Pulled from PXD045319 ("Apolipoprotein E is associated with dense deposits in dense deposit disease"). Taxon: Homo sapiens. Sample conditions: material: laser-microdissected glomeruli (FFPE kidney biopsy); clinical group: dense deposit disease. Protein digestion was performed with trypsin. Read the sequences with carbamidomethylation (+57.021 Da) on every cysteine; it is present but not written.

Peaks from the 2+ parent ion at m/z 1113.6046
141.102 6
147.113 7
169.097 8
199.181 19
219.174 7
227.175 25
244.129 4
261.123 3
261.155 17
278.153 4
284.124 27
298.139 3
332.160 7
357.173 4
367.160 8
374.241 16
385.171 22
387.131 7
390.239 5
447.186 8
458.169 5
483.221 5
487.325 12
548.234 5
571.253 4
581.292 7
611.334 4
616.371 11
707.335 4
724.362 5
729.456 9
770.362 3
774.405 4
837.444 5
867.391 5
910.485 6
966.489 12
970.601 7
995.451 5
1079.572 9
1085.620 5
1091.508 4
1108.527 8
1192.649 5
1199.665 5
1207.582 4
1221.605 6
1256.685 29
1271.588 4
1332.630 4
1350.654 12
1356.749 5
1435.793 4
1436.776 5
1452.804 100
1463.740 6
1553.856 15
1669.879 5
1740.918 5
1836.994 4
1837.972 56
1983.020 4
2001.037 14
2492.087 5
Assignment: LLYPADTPVGNDQLLEILNK (confident)
Error: +0.1 ppm
Bond coverage: 14 of 19
Taxon: Homo sapiens
Order not fixed by the main ion series: P4-D6, P8-V9, Q13-L14
Identified fragments: 141.102 is int PA-CO, 147.113 is y1, 169.097 is int PA, 199.181 is a2, 227.175 is b2, 244.129 is y2-NH3, 261.123 is int YP, 261.155 is y2, 284.124 is int PAD, 332.160 is int YPA, 374.241 is y3, 385.171 is int PADT, 390.239 is b3, 447.186 is int YPAD, 483.221 is int PVGND, 487.325 is y4, 581.292 is int PADTPV, 616.371 is y5, 729.456 is y6, 774.405 is b7, 910.485 is y17-NH3(2+), 970.601 is y8, 1085.620 is y9, 1199.665 is y10, 1256.685 is y11, 1435.793 is y13-NH3, 1452.804 is y13, 1553.856 is y14, 1983.020 is y18-NH3